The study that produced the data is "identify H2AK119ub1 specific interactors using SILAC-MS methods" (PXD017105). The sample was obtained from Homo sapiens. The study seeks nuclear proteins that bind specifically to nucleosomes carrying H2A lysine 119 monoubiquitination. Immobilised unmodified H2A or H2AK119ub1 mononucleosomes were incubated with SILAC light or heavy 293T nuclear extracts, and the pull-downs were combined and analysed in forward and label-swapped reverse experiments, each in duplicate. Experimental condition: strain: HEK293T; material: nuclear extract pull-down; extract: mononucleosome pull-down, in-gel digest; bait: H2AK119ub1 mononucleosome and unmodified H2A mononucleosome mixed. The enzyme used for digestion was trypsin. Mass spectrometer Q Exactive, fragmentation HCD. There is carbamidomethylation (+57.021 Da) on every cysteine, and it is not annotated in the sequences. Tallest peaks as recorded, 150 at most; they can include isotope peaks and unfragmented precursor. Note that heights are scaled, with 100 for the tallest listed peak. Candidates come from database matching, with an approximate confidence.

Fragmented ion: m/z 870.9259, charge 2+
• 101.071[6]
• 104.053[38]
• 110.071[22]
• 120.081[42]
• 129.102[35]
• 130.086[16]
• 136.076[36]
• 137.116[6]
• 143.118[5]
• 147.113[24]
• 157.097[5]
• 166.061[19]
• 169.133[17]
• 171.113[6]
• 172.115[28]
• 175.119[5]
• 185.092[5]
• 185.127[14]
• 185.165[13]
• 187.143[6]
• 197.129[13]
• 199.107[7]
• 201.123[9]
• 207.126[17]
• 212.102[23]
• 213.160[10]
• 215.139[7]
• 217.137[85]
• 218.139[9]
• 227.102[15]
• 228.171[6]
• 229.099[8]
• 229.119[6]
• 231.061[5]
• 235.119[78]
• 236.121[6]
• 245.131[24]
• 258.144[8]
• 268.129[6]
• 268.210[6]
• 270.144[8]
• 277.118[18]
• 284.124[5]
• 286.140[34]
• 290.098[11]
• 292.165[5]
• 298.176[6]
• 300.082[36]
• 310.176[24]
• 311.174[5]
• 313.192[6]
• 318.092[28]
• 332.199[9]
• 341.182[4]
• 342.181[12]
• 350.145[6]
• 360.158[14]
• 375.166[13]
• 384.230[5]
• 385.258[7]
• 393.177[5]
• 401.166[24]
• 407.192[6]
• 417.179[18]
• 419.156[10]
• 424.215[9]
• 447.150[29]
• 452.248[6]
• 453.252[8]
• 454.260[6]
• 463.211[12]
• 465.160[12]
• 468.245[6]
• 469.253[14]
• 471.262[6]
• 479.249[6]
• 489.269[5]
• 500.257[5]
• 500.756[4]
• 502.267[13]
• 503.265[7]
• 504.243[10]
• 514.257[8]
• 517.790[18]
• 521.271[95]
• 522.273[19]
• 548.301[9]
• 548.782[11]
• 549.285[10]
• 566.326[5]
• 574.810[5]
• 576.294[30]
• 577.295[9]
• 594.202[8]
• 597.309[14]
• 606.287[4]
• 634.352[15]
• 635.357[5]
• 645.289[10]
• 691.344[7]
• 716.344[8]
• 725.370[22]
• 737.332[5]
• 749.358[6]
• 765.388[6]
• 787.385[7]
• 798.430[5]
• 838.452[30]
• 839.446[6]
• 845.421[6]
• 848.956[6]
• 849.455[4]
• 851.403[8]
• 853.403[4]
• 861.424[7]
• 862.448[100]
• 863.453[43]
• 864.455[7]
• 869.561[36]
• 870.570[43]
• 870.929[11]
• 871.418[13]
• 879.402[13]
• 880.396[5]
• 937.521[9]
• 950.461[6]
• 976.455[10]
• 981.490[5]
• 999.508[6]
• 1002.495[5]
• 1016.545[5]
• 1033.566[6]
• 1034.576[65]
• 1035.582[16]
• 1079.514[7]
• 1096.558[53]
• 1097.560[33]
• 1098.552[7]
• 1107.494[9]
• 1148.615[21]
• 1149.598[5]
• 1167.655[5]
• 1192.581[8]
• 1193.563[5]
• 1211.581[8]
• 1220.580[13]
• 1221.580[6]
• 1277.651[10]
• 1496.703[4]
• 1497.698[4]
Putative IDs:
1. MLDGLDPHPMLPNYK - 99%
Elemental formula: C78H121N19O22S2 | Calculated mass: 1739.8375 Da | Explained intensity: 55% | Backbone bonds with an ion: 13 of 14 | Protein: DNA topoisomerase 2-beta (TOP2B, Q02880) | Location: 900-914
Fragment ions:
y1 147.113
y2 310.176
y3 424.215
y4 521.271
y5 634.352
y6 765.388
y7 862.448
y8 999.508
y8^2 500.257
y9 1096.558
y9^2 548.782
y10 1211.581
y12^2 691.344
b2 245.131
b3 360.158
b4 417.179
b6 645.289
b8 879.402
b9 976.455
b10 1107.494
b11 1220.580
b13^2 716.344
y1-18 129.102
y1-17 130.086
y2-18 292.165
y3-17 407.192
y4-17 504.243
y7-17 845.421
a2 217.137
a8 851.403
a11 1192.581
parent^2 870.929
int(GL-28) 143.118
int(GL) 171.113
int(LD-28) 201.123
int(PH-28) 207.126
int(PN) 212.102
int(PM) 229.099
int(LD) 229.119
int(PH) 235.119
int(LDG) 286.140
int(PML) 342.181
int(DPH) 350.145
int(PNY) 375.166
int(DGLD) 401.166
int(PHPM) 463.211
int(PHPML) 576.294
Imm-M 104.053
Imm-H 110.071
Imm-Y 136.076
a2 13C 218.139
int(PH) 13C 236.121
y8^2 13C 500.756
y4 13C 522.273
y9^2 13C 549.285
int(PHPML) 13C 577.295
y5 13C 635.357
y7 13C 863.453
y7 13C2 864.455
y9 13C 1097.560
b11 13C 1221.580